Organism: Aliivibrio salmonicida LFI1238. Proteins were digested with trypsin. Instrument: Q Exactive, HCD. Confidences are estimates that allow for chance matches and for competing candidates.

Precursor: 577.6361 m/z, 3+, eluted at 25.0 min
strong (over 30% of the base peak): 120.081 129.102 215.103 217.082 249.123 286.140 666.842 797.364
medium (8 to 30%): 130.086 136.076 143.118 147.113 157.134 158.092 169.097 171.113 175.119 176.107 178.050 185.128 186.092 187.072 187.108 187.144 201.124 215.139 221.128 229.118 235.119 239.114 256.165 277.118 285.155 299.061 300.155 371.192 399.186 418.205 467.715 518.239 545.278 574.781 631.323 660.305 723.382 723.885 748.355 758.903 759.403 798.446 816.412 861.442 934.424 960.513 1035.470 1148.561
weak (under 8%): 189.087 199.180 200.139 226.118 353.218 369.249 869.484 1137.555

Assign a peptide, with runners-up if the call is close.
VDALAIITHHDNAQGR (confidence 99%)

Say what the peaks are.
158.092 [y1-NH3], 175.119 [y1], 187.108 [a2], 215.103 [b2], 256.165 [internal-ALA], 286.140 [b3], 300.155 [internal-DAL], 369.249 [internal-ALAI], 371.192 [internal-DALA], 399.186 [y7^2], 467.715 [y8^2], 518.239 [y9^2], 545.278 [y5], 574.781 [y10^2], 631.323 [y11^2], 660.305 [y6], 666.842 [y12^2], 723.382 [y13^2], 723.885 [y13^2 isotope], 758.903 [y14^2], 759.403 [y14^2 isotope], 797.364 [y7], 816.412 [y15^2], 934.424 [y8], 1035.470 [y9], 1148.561 [y10]

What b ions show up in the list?
b2 and b3.

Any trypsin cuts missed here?
No site was missed.